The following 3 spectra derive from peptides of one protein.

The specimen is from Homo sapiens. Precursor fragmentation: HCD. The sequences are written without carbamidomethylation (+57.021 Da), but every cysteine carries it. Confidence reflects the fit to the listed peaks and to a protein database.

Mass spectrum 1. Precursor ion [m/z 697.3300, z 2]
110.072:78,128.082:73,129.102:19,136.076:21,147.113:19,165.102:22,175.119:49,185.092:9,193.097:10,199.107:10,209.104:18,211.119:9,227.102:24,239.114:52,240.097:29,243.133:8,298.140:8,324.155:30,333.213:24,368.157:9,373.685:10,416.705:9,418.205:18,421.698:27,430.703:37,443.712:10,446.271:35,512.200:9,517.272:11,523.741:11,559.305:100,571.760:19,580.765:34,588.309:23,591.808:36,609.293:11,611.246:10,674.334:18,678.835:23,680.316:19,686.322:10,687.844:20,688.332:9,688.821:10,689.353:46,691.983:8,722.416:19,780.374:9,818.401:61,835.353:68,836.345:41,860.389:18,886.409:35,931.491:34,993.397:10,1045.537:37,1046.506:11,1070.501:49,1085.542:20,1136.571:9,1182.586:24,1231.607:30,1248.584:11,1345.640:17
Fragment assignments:
147.11	y1 +K
333.21	y3 +SV
559.31	y5 +PE
674.33	y6 +D
886.41	y8 +PD
443.71	y8²⁺
1070.50	y10 +PS
324.16	b3 +PPE
835.35	b8
129.10	y1-H2O
688.82	parent-NH3²⁺
512.20	int(PSPDD)
Best match: PPEPSPDDPESVK (prob. 98%)

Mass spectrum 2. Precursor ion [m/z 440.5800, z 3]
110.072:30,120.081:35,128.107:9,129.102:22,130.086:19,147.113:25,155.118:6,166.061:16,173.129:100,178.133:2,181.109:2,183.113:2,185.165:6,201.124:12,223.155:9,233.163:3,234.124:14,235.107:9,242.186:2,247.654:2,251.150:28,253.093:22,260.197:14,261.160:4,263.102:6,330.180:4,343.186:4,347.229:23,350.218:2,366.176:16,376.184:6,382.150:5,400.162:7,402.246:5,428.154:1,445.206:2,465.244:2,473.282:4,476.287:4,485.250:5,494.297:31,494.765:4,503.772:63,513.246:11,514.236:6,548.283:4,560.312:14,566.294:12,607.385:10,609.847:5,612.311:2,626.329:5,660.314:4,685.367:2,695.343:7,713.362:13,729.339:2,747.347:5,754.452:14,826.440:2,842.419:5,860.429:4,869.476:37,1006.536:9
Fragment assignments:
147.11	y1 +K
260.20	y2 +L
347.23	y3 +S
494.30	y4 +F
247.65	y4²⁺
607.39	y5 +L
754.45	y6 +F
869.48	y7 +D
1006.54	y8 +H
503.77	y8²⁺
560.31	y9²⁺ +I
609.85	y10²⁺ +V
201.12	b2 +TV
566.29	b5 +IHD
713.36	b6 +F
826.44	b7 +L
129.10	y1-H2O
130.09	y1-NH3
242.19	y2-H2O
476.29	y4-H2O
494.77	y8-H2O²⁺
183.11	b2-H2O
548.28	b5-H2O
173.13	a2
685.37	a6
223.16	int(IH-CO)
233.16	int(FL-CO)
235.11	int(FS)
251.15	int(IH)
253.09	int(HD)
261.16	int(FL)
263.10	int(DF)
350.22	int(VIH)
366.18	int(IHD)
376.18	int(DFL)
400.16	int(HDF)
465.24	int(VIHD)
513.25	int(IHDF)
110.07	imm(H)
120.08	imm(F)
Best match: TVIHDFLFSLK (prob. 90%)

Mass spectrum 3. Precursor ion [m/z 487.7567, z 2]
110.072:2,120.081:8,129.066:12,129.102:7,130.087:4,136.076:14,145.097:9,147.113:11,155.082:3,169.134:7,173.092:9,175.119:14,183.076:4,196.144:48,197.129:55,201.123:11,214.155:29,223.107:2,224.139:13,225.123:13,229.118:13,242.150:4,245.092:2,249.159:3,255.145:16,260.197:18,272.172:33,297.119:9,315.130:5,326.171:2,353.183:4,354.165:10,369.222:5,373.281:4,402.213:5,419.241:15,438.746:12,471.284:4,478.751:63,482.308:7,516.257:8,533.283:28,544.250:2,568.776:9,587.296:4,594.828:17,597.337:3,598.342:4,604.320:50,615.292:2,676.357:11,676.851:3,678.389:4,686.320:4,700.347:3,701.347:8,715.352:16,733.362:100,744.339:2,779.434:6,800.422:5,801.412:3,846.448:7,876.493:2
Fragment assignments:
175.12	y1 +R
272.17	y2 +P
419.24	y3 +F
533.28	y4 +N
604.32	y5 +A
733.36	y6 +E
846.45	y7 +I
242.15	b2 +QI
255.15	y2-NH3
402.21	y3-NH3
516.26	y4-NH3
587.30	y5-NH3
715.35	y6-H2O
224.14	b2-H2O
225.12	b2-NH3
353.18	b3-H2O
354.17	b3-NH3
686.32	b6-NH3
214.16	a2
478.75	parent-H2O²⁺
297.12	int(EAN-H2O)
315.13	int(EAN)
120.08	imm(F)
Best match: QIEANFPR (prob. 99%)

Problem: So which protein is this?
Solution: FAS-associated factor 2 (FAF2, Q96CS3).

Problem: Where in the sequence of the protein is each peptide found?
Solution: PPEPSPDDPESVK (351-363), TVIHDFLFSLK (385-395), QIEANFPR (402-409).

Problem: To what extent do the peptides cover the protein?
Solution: 7%, that is 32 of 445 residues.